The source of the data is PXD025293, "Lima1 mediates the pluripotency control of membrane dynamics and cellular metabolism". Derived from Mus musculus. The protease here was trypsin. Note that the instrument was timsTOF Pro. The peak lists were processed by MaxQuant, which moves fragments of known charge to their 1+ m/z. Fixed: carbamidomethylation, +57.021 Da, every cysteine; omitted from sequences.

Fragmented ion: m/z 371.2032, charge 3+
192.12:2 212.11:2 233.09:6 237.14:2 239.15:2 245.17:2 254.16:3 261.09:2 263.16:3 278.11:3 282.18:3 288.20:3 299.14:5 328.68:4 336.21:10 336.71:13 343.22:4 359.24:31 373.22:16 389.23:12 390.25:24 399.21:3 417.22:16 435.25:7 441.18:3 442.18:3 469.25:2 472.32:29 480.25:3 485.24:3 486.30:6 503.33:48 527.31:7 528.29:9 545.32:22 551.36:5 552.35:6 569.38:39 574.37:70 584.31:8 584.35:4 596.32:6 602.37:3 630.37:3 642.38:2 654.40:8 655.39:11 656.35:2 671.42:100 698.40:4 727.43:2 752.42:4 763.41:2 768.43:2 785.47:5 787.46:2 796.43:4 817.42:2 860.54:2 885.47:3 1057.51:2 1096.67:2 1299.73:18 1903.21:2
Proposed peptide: YYNPALKSR
Probability correct: 0.99
Modified residues: none
Elemental formula: C51H78N14O14
Theoretical neutral mass: 1110.5822 Da
Explained intensity: 48%
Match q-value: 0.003
Peak labels:
| m/z | ion |
|---|---|
| 671.42 | y6 |
| 574.37 | y5 |
| 503.33 | y4 |
| 390.25 | y3 |
| 373.22 | y3-NH3 |
| 336.21 | y6 2+ |
| 654.40 | y6-NH3 |
| 486.30 | y4-NH3 |
| 299.14 | a2 |
| 785.47 | y7 |
| 282.18 | int PAL |
| 278.11 | int YN |
| 441.18 | b3 |
| 768.43 | y7-NH3 |